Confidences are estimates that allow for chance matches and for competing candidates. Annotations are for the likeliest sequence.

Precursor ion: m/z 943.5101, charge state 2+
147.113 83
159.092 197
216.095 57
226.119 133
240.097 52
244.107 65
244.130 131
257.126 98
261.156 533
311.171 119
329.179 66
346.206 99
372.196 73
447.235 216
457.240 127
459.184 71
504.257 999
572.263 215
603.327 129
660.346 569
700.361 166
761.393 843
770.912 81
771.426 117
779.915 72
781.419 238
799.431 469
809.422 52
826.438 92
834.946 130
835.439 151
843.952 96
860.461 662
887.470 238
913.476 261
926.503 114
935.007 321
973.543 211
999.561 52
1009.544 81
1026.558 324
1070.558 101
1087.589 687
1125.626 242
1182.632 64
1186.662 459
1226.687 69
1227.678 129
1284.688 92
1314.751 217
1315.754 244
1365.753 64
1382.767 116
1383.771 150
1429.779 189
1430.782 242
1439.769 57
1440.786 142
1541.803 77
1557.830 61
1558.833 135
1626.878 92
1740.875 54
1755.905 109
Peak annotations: 147.113 (y1) | 159.092 (immonium W) | 244.107 (int GW) | 244.130 (y2-NH3) | 257.126 (int QQ) | 261.156 (y2) | 311.171 (b3-H2O) | 329.179 (b3) | 447.235 (y3) | 457.240 (b4) | 459.184 (int SQQD) | 504.257 (y4) | 572.263 (b5) | 603.327 (y5) | 660.346 (y6) | 700.361 (b6) | 761.393 (y7) | 770.912 (y14-NH3^2) | 781.419 (b7-H2O) | 799.431 (b7) | 834.946 (y15-NH3^2) | 860.461 (y8) | 913.476 (b8) | 973.543 (y9) | 1026.558 (b9) | 1070.558 (y10-NH3) | 1087.589 (y10) | 1125.626 (b10) | 1186.662 (y11) | 1314.751 (y12) | 1315.754 (y12 isotope) | 1382.767 (b13) | 1383.771 (b13 isotope) | 1429.779 (y13) | 1430.782 (y13 isotope) | 1557.830 (y14) | 1755.905 (y16-NH3)
Candidates, best first:
1) LSQQDKVNIVTGVGWNK - very strong, 99%
PTMs: none
Formula: C83H136N24O26
Monoisotopic mass: 1885.0058 Da
Precursor error: -0.1 ppm
Share of listed intensity explained: 78%
Protein match: Beta-glucosidase cel3A (SMACR_05638, A0A8S8ZIP8)
Protein's organism: Sordaria macrospora

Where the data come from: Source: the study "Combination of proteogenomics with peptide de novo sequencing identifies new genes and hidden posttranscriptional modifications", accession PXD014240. The specimen is from Sordaria macrospora. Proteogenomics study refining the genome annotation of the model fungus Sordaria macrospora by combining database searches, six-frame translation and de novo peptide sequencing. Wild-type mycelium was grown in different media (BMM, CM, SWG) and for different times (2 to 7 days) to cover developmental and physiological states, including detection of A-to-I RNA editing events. Sample details: strain: R19027 (wild type); genotype: wild type; genome: PRJNA391581; material: mycelium; time: 7 days; medium: BMM liquid medium; method: trypsin digestion, pH 8. Digestion of the proteins employed trypsin.